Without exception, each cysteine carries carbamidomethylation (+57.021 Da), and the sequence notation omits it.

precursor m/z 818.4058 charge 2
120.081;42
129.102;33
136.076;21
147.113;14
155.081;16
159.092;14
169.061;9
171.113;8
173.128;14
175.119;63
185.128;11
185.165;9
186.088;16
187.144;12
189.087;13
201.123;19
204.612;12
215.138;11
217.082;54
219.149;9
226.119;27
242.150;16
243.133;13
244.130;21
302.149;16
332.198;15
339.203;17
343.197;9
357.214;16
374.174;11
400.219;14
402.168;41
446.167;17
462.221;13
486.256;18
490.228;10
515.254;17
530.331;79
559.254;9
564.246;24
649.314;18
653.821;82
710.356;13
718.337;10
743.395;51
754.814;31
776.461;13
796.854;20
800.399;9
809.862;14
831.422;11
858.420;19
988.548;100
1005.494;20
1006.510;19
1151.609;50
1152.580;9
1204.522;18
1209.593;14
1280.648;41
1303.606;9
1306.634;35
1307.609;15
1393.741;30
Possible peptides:
1. SELPGFFDPALGEEK (90%)
Theoretical neutral mass: 1634.7828 Da | Precursor mass error: +8.7 ppm | Intensity explained: 33% | Bond coverage: 8 of 14 | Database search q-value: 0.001 | Protein: J domain-containing protein (PSYICH_LOCUS5325, A0A9P0CL94) | Organism: Psylliodes chrysocephalus | Observed mass: 1634.797 Da | Residues the ladder does not order: S1-E2, G5-F6, P9-L11, G12-E14
Fragment ions:
120.081;42 imm F
129.102;33 y1-H2O
136.076;21 ?
147.113;14 y1
155.081;16 ?
159.092;14 ?
169.061;9 ?
171.113;8 ?
173.128;14 ?
175.119;63 ?
185.128;11 ?
185.165;9 ?
186.088;16 ?
187.144;12 ?
189.087;13 a2
201.123;19 ?
204.612;12 ?
215.138;11 ?
217.082;54 b2
219.149;9 ?
226.119;27 ?
242.150;16 internal-ALG
243.133;13 ?
244.130;21 ?
302.149;16 internal-PGF
332.198;15 ?
339.203;17 internal-PALG
343.197;9 ?
357.214;16 ?
374.174;11 ?
400.219;14 ?
402.168;41 ?
446.167;17 ?
462.221;13 y4
486.256;18 ?
490.228;10 ?
515.254;17 ?
530.331;79 ?
559.254;9 ?
564.246;24 internal-PGFFD
649.314;18 ?
653.821;82 y12++
710.356;13 y13++
718.337;10 ?
743.395;51 y7
754.814;31 ?
776.461;13 ?
796.854;20 ?
800.399;9 ?
809.862;14 ?
831.422;11 ?
858.420;19 y8
988.548;100 ?
1005.494;20 y9
1006.510;19 ?
1151.609;50 ?
1152.580;9 ?
1204.522;18 ?
1209.593;14 y11
1280.648;41 ?
1303.606;9 ?
1306.634;35 y12
1307.609;15 ?
1393.741;30 ?
Probably co-isolated: DKLEYPDIEFLVR [z=2] - y1 175.119, b2 244.130, b3 357.214, b4 486.256, y8 988.548, y9 1151.609, y10 1280.648, y11 1393.741

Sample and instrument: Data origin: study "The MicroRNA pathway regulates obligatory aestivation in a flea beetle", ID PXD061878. Origin (species): Psylliodes chrysocephalus. Conditions of this sample: material: whole body, adult females (pool of 4). The digest was prepared with trypsin. Acquired on Q Exactive with HCD.